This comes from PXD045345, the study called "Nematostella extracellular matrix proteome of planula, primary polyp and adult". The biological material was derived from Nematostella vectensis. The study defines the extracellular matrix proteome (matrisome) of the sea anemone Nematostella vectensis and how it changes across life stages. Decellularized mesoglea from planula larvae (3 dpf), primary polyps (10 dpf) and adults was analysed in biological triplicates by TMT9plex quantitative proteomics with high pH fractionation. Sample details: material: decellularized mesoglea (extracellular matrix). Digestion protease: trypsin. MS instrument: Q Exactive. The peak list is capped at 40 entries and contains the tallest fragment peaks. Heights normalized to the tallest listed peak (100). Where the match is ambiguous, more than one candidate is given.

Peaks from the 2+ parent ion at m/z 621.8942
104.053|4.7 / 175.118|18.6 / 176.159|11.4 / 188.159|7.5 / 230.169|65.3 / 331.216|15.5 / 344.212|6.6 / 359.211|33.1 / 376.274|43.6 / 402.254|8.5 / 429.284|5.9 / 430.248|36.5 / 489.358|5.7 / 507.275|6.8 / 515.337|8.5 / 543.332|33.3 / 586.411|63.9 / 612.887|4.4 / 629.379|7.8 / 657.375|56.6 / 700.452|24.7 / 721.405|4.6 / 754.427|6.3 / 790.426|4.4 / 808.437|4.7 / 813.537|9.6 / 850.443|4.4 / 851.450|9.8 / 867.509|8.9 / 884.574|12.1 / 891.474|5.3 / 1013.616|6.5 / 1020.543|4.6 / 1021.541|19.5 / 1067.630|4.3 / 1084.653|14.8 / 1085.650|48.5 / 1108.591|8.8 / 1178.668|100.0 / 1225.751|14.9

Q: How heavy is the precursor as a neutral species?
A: M = (m/z − 1.00728) × 2 = 1241.774 Da.

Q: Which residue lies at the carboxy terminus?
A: Residue: lysine (K).

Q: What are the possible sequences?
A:
- [TMT6plex]-EALNPIK[TMT6plex] (confidence 99%)

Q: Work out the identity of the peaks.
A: 376.274 -> y1, 489.358 -> y2, 586.411 -> y3, 700.452 -> y4, 813.537 -> y5, 884.574 -> y6, 359.211 -> b1, 430.248 -> b2, 543.332 -> b3, 657.375 -> b4, 754.427 -> b5, 867.509 -> b6, 331.216 -> a1, 402.254 -> a2, 515.337 -> a3, 629.379 -> a4, 612.887 -> precursor-H2O 2+, 230.169 -> whole tag

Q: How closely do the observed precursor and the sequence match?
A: Taking 621.8947 as the calculated m/z, the error equals -0.9 ppm.